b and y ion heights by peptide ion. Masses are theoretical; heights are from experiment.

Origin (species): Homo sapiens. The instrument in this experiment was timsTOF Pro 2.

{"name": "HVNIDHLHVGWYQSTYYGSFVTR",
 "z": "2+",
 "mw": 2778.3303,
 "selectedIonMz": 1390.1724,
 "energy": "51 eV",
 "Mz": [464.26, 522.30, 579.29, 829.43, 1065.56],
 "height": [918, 1000, 877, 571, 775],
 "assignment": ["b4+", "y4+", "b5+", "b7+", "b9+"]}

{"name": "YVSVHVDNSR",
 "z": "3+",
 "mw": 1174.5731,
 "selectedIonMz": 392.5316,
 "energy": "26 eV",
 "Mz": [262.15, 263.14, 364.18, 376.19, 413.71, 457.23, 457.72, 491.22, 506.76, 590.29, 727.35, 826.42, 913.45, 914.44],
 "height": [36, 147, 674, 237, 176, 287, 244, 656, 168, 1000, 319, 111, 36, 219],
 "assignment": ["y2+", "b2+", "y6++", "y3+", "y7++", "y8++", "b8++", "y4+", "y9++", "y5+", "y6+", "y7+", "y8+", "b8+"]}

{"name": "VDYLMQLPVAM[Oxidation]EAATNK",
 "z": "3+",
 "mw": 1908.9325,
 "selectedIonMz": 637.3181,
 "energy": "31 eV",
 "Mz": [378.17, 491.25, 504.28, 622.29, 644.83, 710.35, 766.89, 848.43],
 "height": [523, 557, 614, 636, 1000, 568, 284, 647],
 "assignment": ["b3+", "b4+", "y5+", "b5+", "y12++", "y13++", "y14++", "y15++"]}

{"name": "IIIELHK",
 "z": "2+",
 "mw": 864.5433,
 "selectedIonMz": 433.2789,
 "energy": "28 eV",
 "Mz": [227.18, 284.17, 340.26, 397.26, 469.30, 526.30, 639.38, 752.47],
 "height": [250, 500, 115, 215, 235, 390, 1000, 735],
 "assignment": ["b2+", "y2+", "b3+", "y3+", "b4+", "y4+", "y5+", "y6+"]}

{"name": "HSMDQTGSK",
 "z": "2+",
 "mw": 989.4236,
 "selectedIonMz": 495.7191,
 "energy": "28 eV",
 "Mz": [225.10, 234.14, 291.17, 356.14, 392.21, 471.17, 520.27, 599.22, 635.30, 700.27, 757.29, 766.34, 844.33, 853.37],
 "height": [1000, 561, 894, 151, 682, 333, 758, 167, 561, 909, 667, 485, 318, 576],
 "assignment": ["b2+", "y2+", "y3+", "b3+", "y4+", "b4+", "y5+", "b5+", "y6+", "b6+", "b7+", "y7+", "b8+", "y8+"]}

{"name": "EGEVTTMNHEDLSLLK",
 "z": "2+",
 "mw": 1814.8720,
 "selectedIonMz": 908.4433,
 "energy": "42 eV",
 "Mz": [260.20, 316.11, 373.28, 415.18, 460.31, 516.23, 573.40, 617.28, 688.42, 817.47, 862.36, 954.53],
 "height": [926, 1000, 500, 944, 519, 481, 815, 500, 685, 204, 667, 667],
 "assignment": ["y2+", "b3+", "y3+", "b4+", "y4+", "b5+", "y5+", "b6+", "y6+", "y7+", "b8+", "y8+"]}

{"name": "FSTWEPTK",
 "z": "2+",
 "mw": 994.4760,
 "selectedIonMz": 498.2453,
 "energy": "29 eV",
 "Mz": [235.11, 248.16, 336.16, 345.21, 474.26, 660.34, 761.38, 848.41],
 "height": [301, 205, 218, 1000, 222, 151, 410, 197],
 "assignment": ["b2+", "y2+", "b3+", "y3+", "y4+", "y5+", "y6+", "y7+"]}

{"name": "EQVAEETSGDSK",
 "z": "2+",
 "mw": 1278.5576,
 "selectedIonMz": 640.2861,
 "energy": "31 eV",
 "Mz": [234.14, 258.11, 357.18, 406.19, 428.21, 493.23, 557.26, 594.27, 686.30, 723.32, 852.36, 923.40, 1022.46],
 "height": [628, 432, 574, 351, 642, 946, 149, 527, 176, 635, 1000, 676, 378],
 "assignment": ["y2+", "b2+", "b3+", "y4+", "b4+", "y5+", "b5+", "y6+", "b6+", "y7+", "y8+", "y9+", "y10+"]}

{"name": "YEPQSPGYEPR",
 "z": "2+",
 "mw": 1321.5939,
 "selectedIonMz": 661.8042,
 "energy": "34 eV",
 "Mz": [272.17, 293.11, 401.21, 518.22, 564.28, 605.26, 621.30, 702.31, 718.35, 759.33, 805.38, 933.44, 1030.50, 1159.54],
 "height": [917, 550, 358, 257, 220, 532, 202, 358, 1000, 92, 844, 110, 477, 101],
 "assignment": ["y2+", "b2+", "y3+", "b4+", "y4+", "b5+", "y5+", "b6+", "y6+", "b7+", "y7+", "y8+", "y9+", "y10+"]}

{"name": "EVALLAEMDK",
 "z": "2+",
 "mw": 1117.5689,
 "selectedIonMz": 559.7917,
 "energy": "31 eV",
 "Mz": [229.12, 262.14, 300.16, 393.18, 413.24, 522.22, 593.26, 706.34, 726.40, 819.43, 890.47, 989.53],
 "height": [257, 440, 1000, 835, 101, 917, 981, 1000, 211, 596, 532, 92],
 "assignment": ["b2+", "y2+", "b3+", "y3+", "b4+", "y4+", "y5+", "y6+", "b7+", "y7+", "y8+", "y9+"]}

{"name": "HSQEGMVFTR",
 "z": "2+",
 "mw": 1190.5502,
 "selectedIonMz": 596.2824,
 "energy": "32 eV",
 "Mz": [225.10, 353.16, 423.24, 522.30, 539.22, 653.34, 670.26, 710.37, 769.33, 839.41, 967.47, 1017.45, 1054.50],
 "height": [662, 603, 1000, 824, 544, 147, 221, 721, 427, 603, 603, 309, 338],
 "assignment": ["b2+", "b3+", "y3+", "y4+", "b5+", "y5+", "b6+", "y6+", "b7+", "y7+", "y8+", "b9+", "y9+"]}

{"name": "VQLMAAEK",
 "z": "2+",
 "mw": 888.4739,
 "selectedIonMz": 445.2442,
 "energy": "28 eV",
 "Mz": [228.13, 341.22, 347.19, 418.23, 472.26, 549.27, 662.35, 790.41],
 "height": [760, 469, 396, 1000, 469, 396, 812, 385],
 "assignment": ["b2+", "b3+", "y3+", "y4+", "b4+", "y5+", "y6+", "y7+"]}

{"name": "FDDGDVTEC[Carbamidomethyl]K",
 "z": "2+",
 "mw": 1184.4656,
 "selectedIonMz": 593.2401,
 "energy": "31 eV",
 "Mz": [307.14, 378.13, 436.19, 537.23, 550.18, 636.30, 649.25, 751.33, 808.35, 923.38, 1038.40],
 "height": [761, 272, 1000, 261, 293, 674, 120, 250, 685, 120, 413],
 "assignment": ["y2+", "b3+", "y3+", "y4+", "b5+", "y5+", "b6+", "y6+", "y7+", "y8+", "y9+"]}

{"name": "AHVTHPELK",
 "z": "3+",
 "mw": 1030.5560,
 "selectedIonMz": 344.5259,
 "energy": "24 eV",
 "Mz": [209.10, 243.65, 260.20, 308.17, 322.17, 362.70, 389.24, 409.22, 486.29, 546.28, 623.35],
 "height": [1000, 522, 467, 489, 630, 696, 413, 152, 565, 239, 457],
 "assignment": ["b2+", "y4++", "y2+", "b3+", "b6++", "y6++", "y3+", "b4+", "y4+", "b5+", "y5+"]}